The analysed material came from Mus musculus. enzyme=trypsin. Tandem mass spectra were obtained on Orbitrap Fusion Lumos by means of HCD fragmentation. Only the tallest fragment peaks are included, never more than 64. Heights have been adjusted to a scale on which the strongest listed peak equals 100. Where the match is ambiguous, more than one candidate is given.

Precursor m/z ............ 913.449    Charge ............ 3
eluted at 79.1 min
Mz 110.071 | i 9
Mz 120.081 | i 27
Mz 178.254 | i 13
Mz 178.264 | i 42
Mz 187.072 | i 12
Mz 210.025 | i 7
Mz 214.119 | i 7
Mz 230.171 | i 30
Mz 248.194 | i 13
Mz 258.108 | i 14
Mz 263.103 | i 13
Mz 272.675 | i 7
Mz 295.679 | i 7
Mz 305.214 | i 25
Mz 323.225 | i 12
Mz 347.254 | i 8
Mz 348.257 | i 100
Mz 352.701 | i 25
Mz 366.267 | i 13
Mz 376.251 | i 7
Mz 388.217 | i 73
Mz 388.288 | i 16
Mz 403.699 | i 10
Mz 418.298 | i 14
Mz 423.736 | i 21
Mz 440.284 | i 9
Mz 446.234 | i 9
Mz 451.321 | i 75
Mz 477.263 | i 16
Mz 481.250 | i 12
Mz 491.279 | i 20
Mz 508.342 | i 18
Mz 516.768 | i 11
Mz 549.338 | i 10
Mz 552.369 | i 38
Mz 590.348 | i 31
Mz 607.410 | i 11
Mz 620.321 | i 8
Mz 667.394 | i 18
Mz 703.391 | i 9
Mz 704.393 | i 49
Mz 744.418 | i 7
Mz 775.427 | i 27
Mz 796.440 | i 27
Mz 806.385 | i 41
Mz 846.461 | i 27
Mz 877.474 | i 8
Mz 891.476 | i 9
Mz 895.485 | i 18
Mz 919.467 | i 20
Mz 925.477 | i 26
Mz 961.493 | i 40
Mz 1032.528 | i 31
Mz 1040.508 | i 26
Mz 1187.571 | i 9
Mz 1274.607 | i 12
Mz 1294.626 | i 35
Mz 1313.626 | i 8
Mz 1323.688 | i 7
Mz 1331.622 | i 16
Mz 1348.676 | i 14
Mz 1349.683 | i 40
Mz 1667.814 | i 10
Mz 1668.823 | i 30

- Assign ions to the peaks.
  {"y1 +K(+304.21)": 451.321, "y2 +T": 552.369, "y3 +D": 667.394, "y4 +E": 796.440, "y5 +E": 925.477, "y6 +D": 1040.508, "y7 +F": 1187.571, "y8 +S": 1274.607, "y9 +G": 1331.622, "b2 +(+304.21)-GE": 491.279, "b3 +V": 590.348, "b4 +N": 704.393, "b5 +A": 775.427, "b6 +A": 846.461, "b7 +D": 961.493, "b8 +A": 1032.528, "b10 +FD": 1294.626, "y9-H2O": 1313.626, "int. AD": 187.072, "int. VN": 214.119, "int. AAD": 258.108, "int. FD": 263.103, "imm F": 120.081, "cleaved tag": 305.214}

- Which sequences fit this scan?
  (+304.21)-GEVNAADAFDIGSFDEEDTK(+304.21) (confidence 0.99)